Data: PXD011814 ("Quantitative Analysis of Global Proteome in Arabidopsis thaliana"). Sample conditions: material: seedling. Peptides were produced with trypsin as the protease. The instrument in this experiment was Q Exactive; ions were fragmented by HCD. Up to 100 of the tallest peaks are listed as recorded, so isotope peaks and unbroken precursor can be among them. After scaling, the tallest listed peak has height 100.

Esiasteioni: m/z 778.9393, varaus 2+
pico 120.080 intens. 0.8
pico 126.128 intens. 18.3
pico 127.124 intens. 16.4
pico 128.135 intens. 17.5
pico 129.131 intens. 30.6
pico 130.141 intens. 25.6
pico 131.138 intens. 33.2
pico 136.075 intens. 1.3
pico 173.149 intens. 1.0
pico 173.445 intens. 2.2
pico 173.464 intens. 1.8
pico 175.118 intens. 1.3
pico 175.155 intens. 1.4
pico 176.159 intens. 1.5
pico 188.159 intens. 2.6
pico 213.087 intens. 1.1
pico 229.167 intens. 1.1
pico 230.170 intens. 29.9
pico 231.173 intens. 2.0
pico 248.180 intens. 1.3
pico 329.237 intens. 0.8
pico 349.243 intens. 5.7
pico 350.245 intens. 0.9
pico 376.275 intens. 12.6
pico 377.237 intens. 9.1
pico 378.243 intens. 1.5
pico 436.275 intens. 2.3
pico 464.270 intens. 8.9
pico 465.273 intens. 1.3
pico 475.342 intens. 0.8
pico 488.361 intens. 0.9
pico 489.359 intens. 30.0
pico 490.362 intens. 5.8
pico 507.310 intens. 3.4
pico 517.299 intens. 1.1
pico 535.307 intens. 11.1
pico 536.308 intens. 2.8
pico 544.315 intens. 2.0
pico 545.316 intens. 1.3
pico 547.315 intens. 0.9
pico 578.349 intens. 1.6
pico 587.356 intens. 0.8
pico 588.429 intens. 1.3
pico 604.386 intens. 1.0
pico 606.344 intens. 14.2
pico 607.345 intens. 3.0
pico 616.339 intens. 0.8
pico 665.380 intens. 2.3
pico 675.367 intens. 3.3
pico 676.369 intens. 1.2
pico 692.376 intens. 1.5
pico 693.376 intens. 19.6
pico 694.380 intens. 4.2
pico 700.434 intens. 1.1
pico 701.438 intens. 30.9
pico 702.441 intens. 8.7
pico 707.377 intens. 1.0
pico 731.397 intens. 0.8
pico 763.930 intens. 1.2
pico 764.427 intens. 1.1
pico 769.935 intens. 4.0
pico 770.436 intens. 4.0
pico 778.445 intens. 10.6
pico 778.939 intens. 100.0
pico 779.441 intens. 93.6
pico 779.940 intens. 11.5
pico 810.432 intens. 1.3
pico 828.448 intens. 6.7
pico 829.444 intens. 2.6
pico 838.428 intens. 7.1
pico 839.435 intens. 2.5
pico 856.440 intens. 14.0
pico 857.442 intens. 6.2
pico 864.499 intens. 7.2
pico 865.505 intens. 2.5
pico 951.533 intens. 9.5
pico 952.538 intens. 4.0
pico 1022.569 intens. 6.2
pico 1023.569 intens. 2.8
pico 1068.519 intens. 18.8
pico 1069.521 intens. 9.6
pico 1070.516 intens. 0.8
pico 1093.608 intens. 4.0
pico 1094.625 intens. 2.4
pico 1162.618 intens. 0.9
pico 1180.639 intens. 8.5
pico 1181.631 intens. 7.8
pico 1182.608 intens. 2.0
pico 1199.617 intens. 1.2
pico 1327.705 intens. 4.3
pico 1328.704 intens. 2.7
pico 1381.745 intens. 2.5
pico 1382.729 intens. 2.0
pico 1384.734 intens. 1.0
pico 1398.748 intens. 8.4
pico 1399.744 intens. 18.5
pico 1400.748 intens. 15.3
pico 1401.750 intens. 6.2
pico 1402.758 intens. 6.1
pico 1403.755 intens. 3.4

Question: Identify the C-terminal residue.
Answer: Lysine, K.

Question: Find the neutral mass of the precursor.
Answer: Multiplying (m/z − 1.00728) by 2 gives a neutral mass of 1555.864 Da.

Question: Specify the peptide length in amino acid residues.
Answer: Its length is 10 residues.

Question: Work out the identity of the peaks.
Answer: 120.080 is F immonium, 126.128 is reporter, 127.124 is reporter, 128.135 is reporter, 129.131 is reporter, 130.141 is reporter, 131.138 is reporter, 136.075 is Y immonium, 213.087 is int(PD), 230.170 is whole tag, 231.173 is whole tag 13C, 349.243 is a1, 350.245 is a1 13C, 376.275 is y1, 377.237 is b1, 378.243 is b1 13C, 436.275 is a2, 464.270 is b2, 465.273 is b2 13C, 489.359 is y2, 490.362 is y2 13C, 507.310 is a3, 517.299 is b3-H2O, 535.307 is b3, 536.308 is b3 13C, 578.349 is a4, 587.356 is y3-NH3, 604.386 is y3, 606.344 is b4, 607.345 is b4 13C, 665.380 is a5, 675.367 is b5-H2O, 676.369 is b5-H2O 13C, 693.376 is b5, 694.380 is b5 13C, 701.438 is y4, 702.441 is y4 13C, 769.935 is prec-H2O++, 770.436 is prec-H2O++ 13C, 778.939 is prec++, 779.441 is prec++ 13C, 779.940 is prec++ 13C2, 828.448 is a6, 829.444 is a6 13C, 838.428 is b6-H2O, 839.435 is b6-H2O 13C, 856.440 is b6, 857.442 is b6 13C, 864.499 is y5, 865.505 is y5 13C, 951.533 is y6, 952.538 is y6 13C, 1022.569 is y7, 1023.569 is y7 13C, 1068.519 is b8, 1069.521 is b8 13C, 1070.516 is b8 13C2, 1093.608 is y8, 1162.618 is y9-H2O, 1180.639 is y9

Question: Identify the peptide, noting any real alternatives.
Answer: [+229.1629]-FSAASYPDLK[+229.1629]
Probability correct: 0.99

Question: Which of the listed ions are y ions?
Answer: y1, y2, y3, y4, y5, y6, y7, y8 and y9.

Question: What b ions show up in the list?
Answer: b1, b2, b3, b4, b5, b6 and b8.

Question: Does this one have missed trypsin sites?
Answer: No missed sites.

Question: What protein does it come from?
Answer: Acetolactate synthase small subunit 1, chloroplastic (AHASS1, Q93YZ7), residues 250 to 259 (other genes whose proteins hold it: 2).